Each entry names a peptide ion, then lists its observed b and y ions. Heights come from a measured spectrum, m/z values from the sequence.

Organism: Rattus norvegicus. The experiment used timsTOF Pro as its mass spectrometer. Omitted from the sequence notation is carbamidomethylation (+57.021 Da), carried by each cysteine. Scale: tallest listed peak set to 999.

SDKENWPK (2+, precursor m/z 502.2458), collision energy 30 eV
244.166	716	y2
430.245	999	y3
544.288	464	y4
574.247	409	b5
673.330	417	y5
760.326	409	b6
801.425	645	y6
857.379	559	b7
916.452	393	y7

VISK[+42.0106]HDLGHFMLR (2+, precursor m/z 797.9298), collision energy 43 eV
213.160	628	b2
300.192	379	b3
419.243	726	y3
566.312	681	y4
607.356	484	b5
703.371	431	y5
722.383	568	b6
760.392	999	y6
835.467	394	b7
873.476	787	y7
892.489	189	b8
988.503	885	y8
1029.548	394	b9
1125.562	681	y9
1176.616	265	b10
1295.668	288	y10
1382.700	340	y11

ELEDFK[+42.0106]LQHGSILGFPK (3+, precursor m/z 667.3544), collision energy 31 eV
243.134	265	b2
244.166	450	y2
448.255	235	y4
478.272	270	y9++
487.203	245	b4
542.301	450	y10++
561.340	195	y5
598.843	515	y11++
674.424	225	y6
683.896	599	y12++
757.430	774	y13++
761.456	240	y7
776.904	390	b13++
804.377	295	b6
814.943	380	y14++
818.477	290	y8
879.465	999	y15++
917.461	55	b7
936.007	220	y16++
955.536	60	y9
1083.595	50	y10
1196.679	215	y11

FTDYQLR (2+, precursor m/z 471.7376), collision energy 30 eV
288.203	255	y2
416.262	306	y3
579.325	340	y4
694.352	999	y5
795.400	255	y6

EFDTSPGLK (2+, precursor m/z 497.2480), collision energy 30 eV
317.218	606	y3
414.271	464	y4
501.303	999	y5
602.351	732	y6
717.378	275	y7
864.446	212	y8

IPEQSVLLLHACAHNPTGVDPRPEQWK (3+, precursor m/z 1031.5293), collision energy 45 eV
340.187	170	b3
468.245	279	b4
470.754	314	y7++
555.277	179	b5
654.346	173	b6
687.346	144	y5
705.362	163	y12++
767.430	221	b7
785.414	237	b14++
830.913	247	y14++
842.435	243	b15++
843.447	230	y6
880.514	131	b8
890.962	183	b16++
940.500	999	y7
941.486	829	b17++
981.966	349	y17++
993.598	269	b9
1019.531	186	b19++
1050.495	93	y18++
1055.527	67	y8
1077.044	477	b20++
1107.037	362	y19++
1130.657	157	b10
1163.579	355	y20++
1203.621	64	b22++
1211.617	135	y10
1220.121	202	y21++
1269.655	205	y22++
1313.171	218	y23++
1409.717	166	y12
1441.722	285	y25++
1683.864	147	b15

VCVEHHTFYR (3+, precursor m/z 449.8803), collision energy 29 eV
260.106	159	b2
362.182	404	y5++
430.712	543	y6++
485.251	249	y3
495.233	283	y7++
544.767	622	y8++
586.298	491	y4
624.783	408	y9++
625.276	619	b5
723.357	999	y5
762.335	176	b6
860.416	187	y6
989.459	391	y7

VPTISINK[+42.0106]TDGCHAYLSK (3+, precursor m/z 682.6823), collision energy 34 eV
234.145	341	y2
298.176	461	b3
347.229	562	y3
359.698	413	y6++
411.260	312	b4
439.713	514	y7++
448.266	331	b8++
468.224	716	y8++
498.292	207	b5
498.790	480	b9++
510.292	259	y4
576.261	288	y10++
581.329	408	y5
611.376	336	b6
661.314	312	y11++
718.335	658	y12++
718.388	331	y6
725.419	317	b7
733.359	384	b13++
768.877	533	b14++
774.877	677	y13++
818.393	999	y14++
850.409	639	b15++
874.935	389	y15++
878.419	216	y7
895.525	197	b8
906.951	375	b16++
925.459	538	y16++
935.440	480	y8
973.986	163	y17++
1050.467	135	y9
1111.599	240	b10
1151.515	365	y10
1168.621	130	b11
1321.620	115	y11
1435.663	230	y12

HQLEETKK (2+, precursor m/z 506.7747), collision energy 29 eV
508.251	999	b4
634.341	643	y5
637.294	547	b5
738.342	370	b6
747.425	712	y6
866.437	807	b7
875.483	465	y7